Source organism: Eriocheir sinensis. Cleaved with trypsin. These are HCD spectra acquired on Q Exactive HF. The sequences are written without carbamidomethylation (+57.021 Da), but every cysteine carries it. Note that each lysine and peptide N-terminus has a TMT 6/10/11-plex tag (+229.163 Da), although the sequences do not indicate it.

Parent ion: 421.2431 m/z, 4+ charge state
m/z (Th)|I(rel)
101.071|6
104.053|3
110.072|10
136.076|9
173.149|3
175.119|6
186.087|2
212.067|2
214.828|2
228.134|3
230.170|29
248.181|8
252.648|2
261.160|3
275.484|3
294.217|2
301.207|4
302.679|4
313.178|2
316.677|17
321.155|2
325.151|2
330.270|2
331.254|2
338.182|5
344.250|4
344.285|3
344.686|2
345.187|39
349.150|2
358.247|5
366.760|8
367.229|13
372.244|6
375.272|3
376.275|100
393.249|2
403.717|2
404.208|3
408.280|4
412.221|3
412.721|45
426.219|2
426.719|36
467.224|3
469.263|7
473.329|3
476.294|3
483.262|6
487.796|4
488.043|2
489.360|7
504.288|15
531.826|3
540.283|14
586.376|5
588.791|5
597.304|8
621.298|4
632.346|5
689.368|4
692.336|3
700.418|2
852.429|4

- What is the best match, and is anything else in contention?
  {"HHQGYINNLK": 0.99}

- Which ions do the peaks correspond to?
  376.275 y1, 345.187 b4 2+, 426.719 b5 2+, 230.170 intact tag, 316.677 b3 2+, 504.288 b2, 540.283 b7 2+, 367.229 b1, 110.072 Imm-H, 136.076 Imm-Y, 597.304 b8 2+, 489.360 y2, 483.262 b6 2+, 101.071 Imm-Q, 586.376 y3-NH3, 588.791 b8-NH3 2+, 632.346 b3, 852.429 b5, 689.368 b4, 476.294 a2, 228.134 internal IN, 700.418 y4-NH3, 186.087 internal QG, 252.648 b2 2+, 349.150 internal QGY

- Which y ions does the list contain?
  y1 and y2.